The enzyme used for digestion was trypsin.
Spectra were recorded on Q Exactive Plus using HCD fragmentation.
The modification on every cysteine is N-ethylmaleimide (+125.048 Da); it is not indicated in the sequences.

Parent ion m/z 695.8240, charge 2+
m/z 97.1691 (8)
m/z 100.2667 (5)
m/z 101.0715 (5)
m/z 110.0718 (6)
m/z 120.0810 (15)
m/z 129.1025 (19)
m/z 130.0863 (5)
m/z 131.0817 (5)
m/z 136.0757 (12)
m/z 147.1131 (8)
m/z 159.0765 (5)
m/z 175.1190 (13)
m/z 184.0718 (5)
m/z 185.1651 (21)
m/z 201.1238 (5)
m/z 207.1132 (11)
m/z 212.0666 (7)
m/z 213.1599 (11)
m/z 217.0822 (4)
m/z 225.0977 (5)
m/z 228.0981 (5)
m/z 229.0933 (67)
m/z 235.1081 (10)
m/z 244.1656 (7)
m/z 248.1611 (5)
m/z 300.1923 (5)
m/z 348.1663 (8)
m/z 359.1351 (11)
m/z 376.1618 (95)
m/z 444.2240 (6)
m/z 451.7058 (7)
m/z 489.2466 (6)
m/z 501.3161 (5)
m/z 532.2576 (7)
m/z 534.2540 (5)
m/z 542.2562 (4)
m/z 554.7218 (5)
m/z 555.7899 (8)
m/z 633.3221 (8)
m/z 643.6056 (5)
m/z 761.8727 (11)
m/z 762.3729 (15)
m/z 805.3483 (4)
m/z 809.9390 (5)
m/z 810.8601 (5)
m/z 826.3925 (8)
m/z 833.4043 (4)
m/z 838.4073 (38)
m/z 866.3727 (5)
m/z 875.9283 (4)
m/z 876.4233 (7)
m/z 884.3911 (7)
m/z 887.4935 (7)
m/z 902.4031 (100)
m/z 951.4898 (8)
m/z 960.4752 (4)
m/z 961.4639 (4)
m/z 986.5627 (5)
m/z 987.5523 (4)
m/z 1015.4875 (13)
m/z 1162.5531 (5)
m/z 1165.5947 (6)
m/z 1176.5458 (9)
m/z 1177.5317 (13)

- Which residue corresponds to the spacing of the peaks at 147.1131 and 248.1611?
  The interval measures 101.0480 and matches threonine (T), residue mass 101.0477.

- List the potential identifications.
  NNFLPSADM[+15.9949]HTK (99%)

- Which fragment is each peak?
  147.11 y(1), 248.16 y(2), 532.26 y(4), 805.35 y(7), 902.40 y(8), 451.71 y(8)++, 1015.49 y(9), 1162.55 y(10), 229.09 b(2), 376.16 b(3), 489.25 b(4), 129.10 y(1)-H2O, 130.09 y(1)-NH3, 838.41 y(8)-CH4SO, 884.39 y(8)-H2O, 951.49 y(9)-CH4SO, 212.07 b(2)-NH3, 359.14 b(3)-NH3, 348.17 a(3), 131.08 SA-CO internal, 159.08 SA internal, 110.07 immonium H, 120.08 immonium F

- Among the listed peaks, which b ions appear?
  b2, b3 and b4.

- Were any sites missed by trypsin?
  No missed cleavages.

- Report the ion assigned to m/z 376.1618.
  m/z 376.1618 is b(3): the first 3 residues (NNF), charge 1+.